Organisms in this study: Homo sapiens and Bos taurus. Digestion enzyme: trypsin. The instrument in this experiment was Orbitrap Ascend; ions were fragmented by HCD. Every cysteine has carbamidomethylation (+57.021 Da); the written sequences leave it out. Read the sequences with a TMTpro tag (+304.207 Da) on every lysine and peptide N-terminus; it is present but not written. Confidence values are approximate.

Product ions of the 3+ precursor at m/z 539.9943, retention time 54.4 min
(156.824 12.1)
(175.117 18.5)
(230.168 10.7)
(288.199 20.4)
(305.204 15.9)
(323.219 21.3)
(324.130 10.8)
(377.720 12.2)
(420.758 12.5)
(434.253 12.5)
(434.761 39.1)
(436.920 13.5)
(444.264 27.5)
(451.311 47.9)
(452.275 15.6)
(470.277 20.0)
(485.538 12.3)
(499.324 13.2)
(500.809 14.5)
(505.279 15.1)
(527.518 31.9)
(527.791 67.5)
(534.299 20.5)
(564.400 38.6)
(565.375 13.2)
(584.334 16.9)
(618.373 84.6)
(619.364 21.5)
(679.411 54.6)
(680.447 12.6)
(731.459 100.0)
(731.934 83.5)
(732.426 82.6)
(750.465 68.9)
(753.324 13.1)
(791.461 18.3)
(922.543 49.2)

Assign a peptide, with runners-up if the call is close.
LAELHADLK
Reliability: 99%

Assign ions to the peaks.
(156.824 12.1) [unknown]
(175.117 18.5) [unknown]
(230.168 10.7) [unknown]
(288.199 20.4) [unknown]
(305.204 15.9) [unknown]
(323.219 21.3) [unknown]
(324.130 10.8) [internal-HAD]
(377.720 12.2) [unknown]
(420.758 12.5) [unknown]
(434.253 12.5) [unknown]
(434.761 39.1) [b5²⁺]
(436.920 13.5) [unknown]
(444.264 27.5) [y5²⁺]
(451.311 47.9) [y1]
(452.275 15.6) [unknown]
(470.277 20.0) [b6²⁺]
(485.538 12.3) [unknown]
(499.324 13.2) [unknown]
(500.809 14.5) [y6²⁺]
(505.279 15.1) [unknown]
(527.518 31.9) [unknown]
(527.791 67.5) [b7²⁺]
(534.299 20.5) [unknown]
(564.400 38.6) [y2]
(565.375 13.2) [unknown]
(584.334 16.9) [b8²⁺]
(618.373 84.6) [b3]
(619.364 21.5) [unknown]
(679.411 54.6) [unknown]
(680.447 12.6) [unknown]
(731.459 100.0) [b4]
(731.934 83.5) [unknown]
(732.426 82.6) [unknown]
(750.465 68.9) [y4]
(753.324 13.1) [unknown]
(791.461 18.3) [unknown]
(922.543 49.2) [unknown]